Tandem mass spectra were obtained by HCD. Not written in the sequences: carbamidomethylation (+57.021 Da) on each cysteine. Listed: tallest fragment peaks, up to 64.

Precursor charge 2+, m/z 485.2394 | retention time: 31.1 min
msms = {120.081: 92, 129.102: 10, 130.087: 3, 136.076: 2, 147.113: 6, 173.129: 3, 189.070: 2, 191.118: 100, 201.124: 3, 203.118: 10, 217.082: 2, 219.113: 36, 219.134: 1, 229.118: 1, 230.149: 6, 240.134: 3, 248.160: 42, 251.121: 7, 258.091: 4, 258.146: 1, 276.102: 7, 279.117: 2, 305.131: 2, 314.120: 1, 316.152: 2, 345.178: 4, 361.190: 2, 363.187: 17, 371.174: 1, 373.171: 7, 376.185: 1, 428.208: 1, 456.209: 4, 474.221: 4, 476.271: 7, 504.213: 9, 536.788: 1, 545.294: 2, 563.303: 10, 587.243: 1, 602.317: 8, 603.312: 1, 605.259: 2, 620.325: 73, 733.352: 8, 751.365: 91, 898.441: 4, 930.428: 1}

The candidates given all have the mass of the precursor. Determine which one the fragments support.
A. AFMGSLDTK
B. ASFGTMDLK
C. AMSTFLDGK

A

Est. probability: 99%
Fragment annotation:
  147.113 y1+
  248.160 y2+
  363.187 y3+
  476.271 y4+
  563.303 y5+
  620.325 y6+
  751.365 y7+
  376.185 y7++
  898.441 y8+
  219.113 b2+
  129.102 y1-H2O+
  130.087 y1-NH3+
  230.149 y2-H2O+
  345.178 y3-H2O+
  545.294 y5-H2O+
  602.317 y6-H2O+
  733.352 y7-H2O+
  191.118 a2+
  173.129 int SL-CO
  189.070 int MG
  201.124 int SL
  217.082 int DT
  229.118 int LD
  240.134 int GSL-H2O
  251.121 int FM-CO
  258.091 int MGS-H2O
  258.146 int GSL
  276.102 int MGS
  279.117 int FM
  316.152 int SLD
  373.171 int GSLD
  120.081 F immonium